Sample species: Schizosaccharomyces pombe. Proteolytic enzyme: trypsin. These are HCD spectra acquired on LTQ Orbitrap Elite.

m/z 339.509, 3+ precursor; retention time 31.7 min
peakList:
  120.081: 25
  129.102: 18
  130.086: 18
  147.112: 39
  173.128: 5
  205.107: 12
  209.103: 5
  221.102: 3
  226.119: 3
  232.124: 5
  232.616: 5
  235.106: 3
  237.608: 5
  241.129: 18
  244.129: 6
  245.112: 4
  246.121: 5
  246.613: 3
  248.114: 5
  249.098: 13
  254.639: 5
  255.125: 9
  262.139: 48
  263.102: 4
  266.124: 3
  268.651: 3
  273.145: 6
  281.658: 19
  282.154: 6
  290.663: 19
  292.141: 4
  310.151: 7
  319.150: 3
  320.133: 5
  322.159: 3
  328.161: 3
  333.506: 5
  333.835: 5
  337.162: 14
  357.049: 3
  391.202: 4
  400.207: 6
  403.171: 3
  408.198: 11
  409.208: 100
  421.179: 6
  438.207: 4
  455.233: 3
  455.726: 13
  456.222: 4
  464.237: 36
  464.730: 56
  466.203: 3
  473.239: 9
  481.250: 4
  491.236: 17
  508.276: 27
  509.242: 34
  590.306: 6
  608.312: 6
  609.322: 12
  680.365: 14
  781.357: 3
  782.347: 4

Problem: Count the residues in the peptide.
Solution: The peptide has 9 residues.

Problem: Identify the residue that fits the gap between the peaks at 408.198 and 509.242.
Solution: The gap is 101.044, which matches threonine (T), residue mass 101.048.

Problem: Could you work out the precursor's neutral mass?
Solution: Result 1015.505 Da; calc: (m/z − 1.00728) × 3.

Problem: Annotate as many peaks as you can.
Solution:
147.112: y1
262.139: y2
409.208: y3
205.107: y3(2+)
508.276: y4
254.639: y4(2+)
609.322: y5
680.365: y6
273.145: y7(3+)
473.239: y8(2+)
337.162: b3
408.198: b4
509.242: b5
255.125: b5(2+)
608.312: b6
129.102: y1-H2O
130.086: y1-NH3
244.129: y2-H2O
245.112: y2-NH3
391.202: y3-H2O
400.207: y7-H2O(2+)
464.237: y8-H2O(2+)
464.730: y8-NH3(2+)
319.150: b3-H2O
320.133: b3-NH3
491.236: b5-H2O
246.121: b5-H2O(2+)
246.613: b5-NH3(2+)
590.306: b6-H2O
481.250: a5
333.506: precursor-H2O(3+)
333.835: precursor-NH3(3+)
209.103: internal HA
235.106: internal FD-CO
263.102: internal FD
266.124: internal QH
292.141: internal HAT-H2O
310.151: internal HAT
438.207: internal QHAT
120.081: Imm-F

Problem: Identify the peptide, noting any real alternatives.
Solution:
  AQHATVFDK	99%